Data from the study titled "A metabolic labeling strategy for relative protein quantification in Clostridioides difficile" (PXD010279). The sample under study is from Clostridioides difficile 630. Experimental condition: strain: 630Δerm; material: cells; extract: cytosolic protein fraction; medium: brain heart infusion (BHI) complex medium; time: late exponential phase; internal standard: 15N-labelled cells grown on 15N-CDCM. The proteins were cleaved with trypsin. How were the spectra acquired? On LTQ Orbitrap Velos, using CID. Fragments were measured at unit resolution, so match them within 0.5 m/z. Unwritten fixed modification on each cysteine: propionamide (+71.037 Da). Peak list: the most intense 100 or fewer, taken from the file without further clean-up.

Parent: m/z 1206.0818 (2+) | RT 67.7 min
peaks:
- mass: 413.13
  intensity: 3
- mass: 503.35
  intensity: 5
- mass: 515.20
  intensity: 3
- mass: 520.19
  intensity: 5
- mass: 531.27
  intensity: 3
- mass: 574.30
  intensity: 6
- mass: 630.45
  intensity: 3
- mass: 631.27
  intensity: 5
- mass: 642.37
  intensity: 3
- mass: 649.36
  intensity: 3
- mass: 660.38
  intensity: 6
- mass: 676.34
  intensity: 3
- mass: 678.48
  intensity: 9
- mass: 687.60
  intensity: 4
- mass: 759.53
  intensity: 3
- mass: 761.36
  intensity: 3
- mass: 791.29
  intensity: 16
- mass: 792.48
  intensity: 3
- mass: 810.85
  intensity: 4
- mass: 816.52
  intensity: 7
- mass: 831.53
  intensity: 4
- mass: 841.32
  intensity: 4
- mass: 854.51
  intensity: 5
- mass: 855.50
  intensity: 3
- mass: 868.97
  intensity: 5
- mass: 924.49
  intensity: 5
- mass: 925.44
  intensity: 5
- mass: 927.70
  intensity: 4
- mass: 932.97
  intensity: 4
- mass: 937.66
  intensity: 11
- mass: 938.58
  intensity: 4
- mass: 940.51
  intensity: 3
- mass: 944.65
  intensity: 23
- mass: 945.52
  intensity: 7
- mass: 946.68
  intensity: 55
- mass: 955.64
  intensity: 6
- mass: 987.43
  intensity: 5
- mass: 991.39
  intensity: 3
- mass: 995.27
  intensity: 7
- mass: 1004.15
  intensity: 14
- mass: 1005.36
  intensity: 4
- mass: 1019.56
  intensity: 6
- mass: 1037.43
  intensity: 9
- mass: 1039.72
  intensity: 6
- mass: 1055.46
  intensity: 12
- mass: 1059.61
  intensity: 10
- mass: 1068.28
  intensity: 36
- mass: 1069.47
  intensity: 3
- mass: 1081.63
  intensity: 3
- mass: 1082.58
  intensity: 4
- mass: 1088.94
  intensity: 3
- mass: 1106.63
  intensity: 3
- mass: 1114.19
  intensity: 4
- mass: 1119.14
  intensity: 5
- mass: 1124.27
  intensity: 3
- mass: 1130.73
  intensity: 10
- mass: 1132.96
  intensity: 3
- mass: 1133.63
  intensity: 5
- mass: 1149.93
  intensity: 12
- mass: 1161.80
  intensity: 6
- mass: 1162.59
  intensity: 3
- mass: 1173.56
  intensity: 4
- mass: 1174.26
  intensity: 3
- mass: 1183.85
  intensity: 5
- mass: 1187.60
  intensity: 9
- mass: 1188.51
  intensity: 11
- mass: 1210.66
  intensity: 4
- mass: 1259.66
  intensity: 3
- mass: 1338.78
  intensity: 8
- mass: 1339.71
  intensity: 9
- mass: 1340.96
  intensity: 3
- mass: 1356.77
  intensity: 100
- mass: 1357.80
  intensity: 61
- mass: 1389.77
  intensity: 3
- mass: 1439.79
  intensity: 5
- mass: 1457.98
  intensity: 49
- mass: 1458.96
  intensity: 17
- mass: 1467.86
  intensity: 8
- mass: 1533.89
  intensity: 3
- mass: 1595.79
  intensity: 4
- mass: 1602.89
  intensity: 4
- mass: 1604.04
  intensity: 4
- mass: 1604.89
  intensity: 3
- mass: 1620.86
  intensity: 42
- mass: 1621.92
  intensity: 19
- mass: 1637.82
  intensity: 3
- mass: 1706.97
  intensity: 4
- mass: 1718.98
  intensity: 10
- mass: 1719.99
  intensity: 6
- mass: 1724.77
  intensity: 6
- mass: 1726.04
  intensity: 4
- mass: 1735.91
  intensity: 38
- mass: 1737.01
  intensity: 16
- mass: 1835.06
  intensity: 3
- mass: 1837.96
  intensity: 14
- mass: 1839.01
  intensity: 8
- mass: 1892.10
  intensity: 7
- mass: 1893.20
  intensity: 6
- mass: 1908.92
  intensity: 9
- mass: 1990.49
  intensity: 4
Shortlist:
1. IYGADGVDYTPEADKEIANLEK (0.99)
Molecular formula: C106H163N25O39
Share of listed intensity explained: 72%
Bond coverage: 18 of 21
From protein: Formate--tetrahydrofolate ligase (fhs, Q189R2)
Residues: 457-478
Organism: Clostridioides difficile
Observed mass: 2410.149 Da
Matched peaks: 503.35 y4; 520.19 b5; 574.30 y5; 630.45 y11²⁺; 676.34 b7; 687.60 y6; 791.29 b8; 792.48 b8 13C; 816.52 y7; 937.66 y17-H2O²⁺; 944.65 y8; 945.52 y8 13C; 946.68 y17²⁺; 1004.15 y18²⁺; 1037.43 b10-H2O; 1039.72 y19²⁺; 1055.46 b10; 1059.61 y9; 1068.28 y20²⁺; 1130.73 y10; 1149.93 y21²⁺; 1259.66 y11; 1338.78 y12-H2O; 1339.71 y12-NH3; 1356.77 y12; 1357.80 y12 13C; 1457.98 y13; 1458.96 y13 13C; 1467.86 b14; 1595.79 b15; 1602.89 y14-H2O; 1604.04 y14-H2O 13C; 1620.86 y14; 1621.92 y14 13C; 1724.77 b16; 1735.91 y15; 1737.01 y15 13C; 1835.06 y16; 1837.96 b17; 1839.01 b17 13C; 1908.92 b18